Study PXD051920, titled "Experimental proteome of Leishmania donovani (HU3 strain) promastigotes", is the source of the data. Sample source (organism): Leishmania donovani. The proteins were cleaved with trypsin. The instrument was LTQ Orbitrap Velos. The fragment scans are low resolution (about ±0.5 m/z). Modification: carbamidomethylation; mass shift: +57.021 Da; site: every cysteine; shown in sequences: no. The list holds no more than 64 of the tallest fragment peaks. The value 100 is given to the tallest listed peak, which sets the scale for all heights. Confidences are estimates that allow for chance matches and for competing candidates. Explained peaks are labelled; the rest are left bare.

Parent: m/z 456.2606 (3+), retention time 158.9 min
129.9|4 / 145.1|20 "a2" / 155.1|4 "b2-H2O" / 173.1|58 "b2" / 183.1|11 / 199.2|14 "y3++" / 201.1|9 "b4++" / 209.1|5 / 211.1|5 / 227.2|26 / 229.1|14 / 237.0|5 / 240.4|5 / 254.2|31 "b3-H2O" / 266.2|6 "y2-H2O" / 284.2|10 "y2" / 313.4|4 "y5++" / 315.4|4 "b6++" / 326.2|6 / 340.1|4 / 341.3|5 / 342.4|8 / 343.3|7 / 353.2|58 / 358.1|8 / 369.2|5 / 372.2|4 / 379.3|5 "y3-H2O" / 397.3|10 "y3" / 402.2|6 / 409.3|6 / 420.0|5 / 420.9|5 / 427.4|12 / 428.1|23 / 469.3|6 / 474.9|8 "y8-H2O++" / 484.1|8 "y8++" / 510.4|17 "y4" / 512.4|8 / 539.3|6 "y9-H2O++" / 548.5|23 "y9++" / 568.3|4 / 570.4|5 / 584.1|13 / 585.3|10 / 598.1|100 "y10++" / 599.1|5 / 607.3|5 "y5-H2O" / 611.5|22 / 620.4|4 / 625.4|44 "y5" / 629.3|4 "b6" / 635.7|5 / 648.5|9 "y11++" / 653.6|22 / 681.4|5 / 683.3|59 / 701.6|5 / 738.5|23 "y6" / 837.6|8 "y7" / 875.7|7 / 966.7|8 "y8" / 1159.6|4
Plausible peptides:
1) ATVEEVLDLLHK (0.99)
Mods: none; Elemental formula: C61H103N15O20; Calculated mass: 1365.7504 Da; Precursor mass error: +7.0 ppm; Intensity explained: 51%; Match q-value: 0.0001; Measured neutral mass: 1365.760 Da; Residues whose order the peaks leave open: H11-K12